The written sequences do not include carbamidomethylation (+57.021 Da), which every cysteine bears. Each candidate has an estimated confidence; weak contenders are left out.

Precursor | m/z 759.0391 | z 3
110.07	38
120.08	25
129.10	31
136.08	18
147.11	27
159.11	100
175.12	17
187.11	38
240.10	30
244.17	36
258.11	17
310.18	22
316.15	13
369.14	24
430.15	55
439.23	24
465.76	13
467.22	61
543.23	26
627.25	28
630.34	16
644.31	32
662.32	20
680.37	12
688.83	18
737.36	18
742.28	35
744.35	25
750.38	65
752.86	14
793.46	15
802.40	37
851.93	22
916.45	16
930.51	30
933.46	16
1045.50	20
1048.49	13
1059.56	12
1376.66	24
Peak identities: {"147.11": "y(1)", "310.18": "y(2)", "933.46": "y(7)", "1048.49": "y(8)", "1376.66": "y(11)", "688.83": "y(11)++", "752.86": "y(12)++", "802.40": "y(13)++", "851.93": "y(14)++", "916.45": "y(15)++", "187.11": "b(2)", "316.15": "b(3)", "129.10": "y(1)-H2O", "744.35": "y(12)-NH3++", "159.11": "a(2)", "110.07": "imm. H", "136.08": "imm. Y"}
Best candidate: SVEQEVVQSQLN(+0.98)HCVNLYK
Assignment confidence: probable, 95%
Molecular formula: C97H155N27O34S; Monoisotopic mass: 2274.0950 Da; Precursor mass error: +0.2 ppm; Intensity explained: 43%; Source protein: Dystrophin (DMD, P11532); Position in protein: 1492-1510; Taxon: Homo sapiens; Neutral mass: 2274.095 Da

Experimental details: Source organism: Homo sapiens. Conditions of this sample: material: right atrium biopsy; clinical group: mitral valve regurgitation; fraction: 9. Digestion enzyme: trypsin. Fragmentation: HCD; instrument: Q Exactive.